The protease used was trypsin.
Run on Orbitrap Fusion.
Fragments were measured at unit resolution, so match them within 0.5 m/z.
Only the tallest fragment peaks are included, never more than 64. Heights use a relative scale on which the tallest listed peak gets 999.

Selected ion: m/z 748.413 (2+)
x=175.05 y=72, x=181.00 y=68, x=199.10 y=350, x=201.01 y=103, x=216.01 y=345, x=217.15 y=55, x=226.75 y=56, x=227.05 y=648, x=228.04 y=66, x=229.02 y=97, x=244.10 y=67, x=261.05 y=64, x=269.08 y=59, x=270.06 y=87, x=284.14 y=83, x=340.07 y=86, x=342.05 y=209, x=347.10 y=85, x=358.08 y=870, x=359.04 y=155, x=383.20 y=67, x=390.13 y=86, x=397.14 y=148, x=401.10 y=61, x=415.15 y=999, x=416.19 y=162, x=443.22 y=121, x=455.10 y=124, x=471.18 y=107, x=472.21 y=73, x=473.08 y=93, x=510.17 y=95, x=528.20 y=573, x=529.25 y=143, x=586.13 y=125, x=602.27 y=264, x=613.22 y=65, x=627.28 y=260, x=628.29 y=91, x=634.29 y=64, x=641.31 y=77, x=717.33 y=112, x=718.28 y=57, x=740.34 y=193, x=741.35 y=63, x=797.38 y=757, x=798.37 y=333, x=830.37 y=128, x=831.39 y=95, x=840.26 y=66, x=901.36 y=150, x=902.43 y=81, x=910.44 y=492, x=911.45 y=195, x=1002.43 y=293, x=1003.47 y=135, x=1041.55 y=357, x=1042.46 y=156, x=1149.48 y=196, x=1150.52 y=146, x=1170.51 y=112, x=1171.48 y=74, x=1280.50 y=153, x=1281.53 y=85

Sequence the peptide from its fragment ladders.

The precursor at m/z 748.413 with charge 2+ has a neutral mass of 1494.811 Da.

y series from the C-terminal end, starting value H2O + H+ (19.018):
y 261.05: +242.03 = a mass that would fit E + L/I, or K/Q + N
y 358.08: +97.03 = P
y 415.15: +57.07 = G
y 528.20: +113.05 = L/I
y 627.28: +99.08 = V
y 740.34: +113.06 = L/I
y 797.38: +57.04 = G
y 910.44: +113.06 = L/I
y 1041.55: +131.11 = M
y 1170.51: +128.96 = E
The last y ion falls 325.31 short of MH+, which corresponds to an open gap

b series, read from the N-terminus, starting from a proton (1.007):
b2 229.02: +228.01 = a mass that would fit D + L/I, or E + V, or M + P, or N + N
b4 455.10: +226.08 = a mass that would fit E + P, or L/I + L/I
b5 586.13: +131.03 = M

b 229.02 plus y 1170.51 differs from the neutral mass plus two protons by 97.30 = P

These steps get as far as <228.01>PEMLGLVLGP<242.03>, leaving the gaps open. L = Leu or Ile.

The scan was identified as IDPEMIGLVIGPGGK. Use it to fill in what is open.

ID weighs 228.111, for the gap of 228.01.
GGK weighs 242.138, for the gap of 242.03.
Total: 1494.812 Da calculated, 1494.811 Da from the precursor.

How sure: firm, 99%
Annotated peaks: {"a2": 201.01, "b2": 229.02, "y3-NH3": 244.10, "y3": 261.05, "y4-H2O": 340.07, "y4": 358.08, "y4 13C": 359.04, "y5-H2O": 397.14, "y5": 415.15, "y5 13C": 416.19, "b4": 455.10, "y6-H2O": 510.17, "y6": 528.20, "y6 13C": 529.25, "b5": 586.13, "y7": 627.28, "y7 13C": 628.29, "y13²⁺": 634.29, "y8": 740.34, "y8 13C": 741.35, "y9": 797.38, "y9 13C": 798.37, "y10": 910.44, "y10 13C": 911.45, "y11": 1041.55, "y11 13C": 1042.46, "y12": 1170.51, "y12 13C": 1171.48}